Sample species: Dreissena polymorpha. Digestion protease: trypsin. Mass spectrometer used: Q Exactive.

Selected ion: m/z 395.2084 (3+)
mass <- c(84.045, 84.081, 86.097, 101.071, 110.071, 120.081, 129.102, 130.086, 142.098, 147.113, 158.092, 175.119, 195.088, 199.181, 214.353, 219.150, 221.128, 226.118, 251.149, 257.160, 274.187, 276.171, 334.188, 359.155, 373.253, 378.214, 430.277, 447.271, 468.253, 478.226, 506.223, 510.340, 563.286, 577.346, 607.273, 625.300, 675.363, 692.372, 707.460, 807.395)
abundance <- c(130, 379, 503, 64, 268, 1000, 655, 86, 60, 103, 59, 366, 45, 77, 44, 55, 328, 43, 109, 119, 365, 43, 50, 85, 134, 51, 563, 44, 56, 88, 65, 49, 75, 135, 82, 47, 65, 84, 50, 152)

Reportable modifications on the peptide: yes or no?
No reportable modification.

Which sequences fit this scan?
TFKDDFGVVR
Chance of being right: 99%
Could also be: none

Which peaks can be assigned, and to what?
- 84.081: imm. K-17
- 120.081: imm. F
- 158.092: y1-17
- 175.119: y1
- 221.128: a2
- 257.160: y2-17
- 274.187: y2
- 276.171: int FK
- 359.155: int KDD
- 373.253: y3
- 430.277: y4
- 468.253: y8(2+)
- 506.223: int FKDD
- 577.346: y5
- 607.273: b5
- 692.372: y6
- 807.395: y7

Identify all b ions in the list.
b5.